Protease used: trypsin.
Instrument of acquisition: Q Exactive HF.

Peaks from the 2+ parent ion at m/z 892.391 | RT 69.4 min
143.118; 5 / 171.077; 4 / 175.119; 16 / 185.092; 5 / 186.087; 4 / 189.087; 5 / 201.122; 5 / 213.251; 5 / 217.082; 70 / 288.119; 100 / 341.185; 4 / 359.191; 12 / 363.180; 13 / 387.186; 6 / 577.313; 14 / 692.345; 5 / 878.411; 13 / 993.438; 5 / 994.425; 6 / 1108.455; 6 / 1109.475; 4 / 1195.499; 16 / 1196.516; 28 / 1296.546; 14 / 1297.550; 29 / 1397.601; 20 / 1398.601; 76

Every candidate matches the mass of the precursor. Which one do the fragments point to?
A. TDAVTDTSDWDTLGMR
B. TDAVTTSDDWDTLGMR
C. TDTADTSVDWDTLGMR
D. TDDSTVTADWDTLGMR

The answer is B.

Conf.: firm
Assignments:
  175.119 y1
  189.087 a2
  201.122 internal-VT
  217.082 b2
  288.119 b3
  359.191 a4
  363.180 y3
  387.186 b4
  577.313 y5
  692.345 y6
  878.411 y7
  993.438 y8
  1108.455 y9
  1195.499 y10
  1296.546 y11
  1397.601 y12